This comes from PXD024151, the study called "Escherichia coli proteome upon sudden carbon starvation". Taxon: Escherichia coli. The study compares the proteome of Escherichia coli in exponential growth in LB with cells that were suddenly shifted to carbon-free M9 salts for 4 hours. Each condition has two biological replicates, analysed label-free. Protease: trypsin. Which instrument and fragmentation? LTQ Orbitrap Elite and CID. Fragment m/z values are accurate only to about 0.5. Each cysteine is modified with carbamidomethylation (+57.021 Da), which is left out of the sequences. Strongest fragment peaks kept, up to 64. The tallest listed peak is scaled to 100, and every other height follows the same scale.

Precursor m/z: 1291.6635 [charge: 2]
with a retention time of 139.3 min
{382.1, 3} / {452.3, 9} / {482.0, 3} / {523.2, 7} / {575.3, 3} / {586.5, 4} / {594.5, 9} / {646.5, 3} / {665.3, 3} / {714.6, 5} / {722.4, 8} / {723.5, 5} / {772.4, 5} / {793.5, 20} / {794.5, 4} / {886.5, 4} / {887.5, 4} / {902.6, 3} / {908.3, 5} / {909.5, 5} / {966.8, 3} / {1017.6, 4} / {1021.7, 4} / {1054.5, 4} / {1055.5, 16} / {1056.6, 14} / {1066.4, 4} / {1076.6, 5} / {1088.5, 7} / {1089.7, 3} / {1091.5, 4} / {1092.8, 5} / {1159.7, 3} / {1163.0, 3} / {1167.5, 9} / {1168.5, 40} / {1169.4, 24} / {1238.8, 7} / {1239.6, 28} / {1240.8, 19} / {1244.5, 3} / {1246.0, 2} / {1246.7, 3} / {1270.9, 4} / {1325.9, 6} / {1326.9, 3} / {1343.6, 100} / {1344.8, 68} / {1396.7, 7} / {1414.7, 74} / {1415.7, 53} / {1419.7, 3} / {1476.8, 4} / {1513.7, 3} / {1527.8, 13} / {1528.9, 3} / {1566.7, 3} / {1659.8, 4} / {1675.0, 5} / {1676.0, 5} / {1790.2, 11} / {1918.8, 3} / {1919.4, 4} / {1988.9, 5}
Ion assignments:
586.5	y5+
714.6	y6+
886.5	y8+
1017.6	y9+
1088.5	y10+
1159.7	y11+
1246.7	y12+
1343.6	y13+
1414.7	y14+
1527.8	y15+
1675.0	y16+
1790.2	y17+
1988.9	y20+
452.3	b5+
523.2	b6+
594.5	b7+
665.3	b8+
722.4	b9+
793.5	b10+
908.3	b11+
1055.5	b12+
1168.5	b13+
1239.6	b14+
1396.7	y14-H2O+
1476.8	b17-H2O+
794.5	b10+ M+1
1089.7	y10+ M+1
1169.4	b13+ M+1
1240.8	b14+ M+1
1344.8	y13+ M+1
1415.7	y14+ M+1
1528.9	y15+ M+1
1676.0	y16+ M+1
Candidates:
1. (pyro)-QAVVAAAAGADFIAPSAAMDGQVQAIR (99%)
Calculated monoisotopic mass: 2581.2959 Da
Error: +6.4 ppm
Share of listed intensity explained: 81%
Cleavages seen: 17 of 26
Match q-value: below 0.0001
Source protein: Delta-aminolevulinic acid dehydratase (hemB, P0ACB2)
Protein positions: 150-176
Order not fixed by the main ion series: Q1-A5, D20-G21, V23-R27